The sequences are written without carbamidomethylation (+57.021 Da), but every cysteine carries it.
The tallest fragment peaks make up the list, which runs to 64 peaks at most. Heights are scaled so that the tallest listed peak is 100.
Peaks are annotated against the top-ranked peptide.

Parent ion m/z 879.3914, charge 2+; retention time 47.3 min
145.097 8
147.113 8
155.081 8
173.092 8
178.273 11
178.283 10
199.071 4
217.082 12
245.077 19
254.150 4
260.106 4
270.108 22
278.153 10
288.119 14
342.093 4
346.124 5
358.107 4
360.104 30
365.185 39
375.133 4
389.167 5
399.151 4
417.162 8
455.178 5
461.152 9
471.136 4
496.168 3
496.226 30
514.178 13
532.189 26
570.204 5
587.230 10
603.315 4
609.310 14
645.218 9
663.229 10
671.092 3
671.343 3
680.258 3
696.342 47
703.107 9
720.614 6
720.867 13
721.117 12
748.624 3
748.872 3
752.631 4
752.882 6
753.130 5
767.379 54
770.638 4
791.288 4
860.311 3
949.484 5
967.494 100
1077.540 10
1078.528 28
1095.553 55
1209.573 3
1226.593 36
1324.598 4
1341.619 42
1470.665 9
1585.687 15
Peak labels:
145.097 a2
147.113 y1
155.081 b2-H2O
173.092 b2
199.071 int(TD-H2O)
217.082 int(TD)
245.077 int(DE)
260.106 int(MQ)
270.108 b3-H2O
278.153 y2
288.119 b3
342.093 int(DED-H2O)
346.124 int(TDE)
360.104 int(DED)
365.185 y3
375.133 int(DMQ)
389.167 a4
399.151 b4-H2O
417.162 b4
461.152 int(TDED)
496.226 y4
514.178 b5-H2O
532.189 b5
609.310 y5
645.218 b6-H2O
663.229 b6
696.342 y6
767.379 y7
791.288 b7
860.311 b8-H2O
949.484 y9-H2O
967.494 y9
1077.540 y10-H2O
1078.528 y10-NH3
1095.553 y10
1209.573 y11-NH3
1226.593 y11
1324.598 y12-NH3
1341.619 y12
1470.665 y13
1585.687 y14
Best hit: ATDEDMQSLASLMSMK - very high, 99%
Modified residues: none
Molecular formula: C70H120N18O28S3
Calculated monoisotopic mass: 1756.7682 Da
Intensity explained: 85%
Bond coverage: 13 of 15
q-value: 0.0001
Precursor neutral mass: 1756.768 Da
Order taken from the database: A1-T2, S8-L9

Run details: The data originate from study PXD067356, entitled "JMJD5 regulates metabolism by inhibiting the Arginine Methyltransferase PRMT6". Species listed for the study: Homo sapiens and Mus musculus. Conditions of this sample: genotype: JMJD5 wild type. The proteins had been digested by trypsin. Mass spectrometer: Orbitrap Fusion Lumos. Fragmentation method: HCD.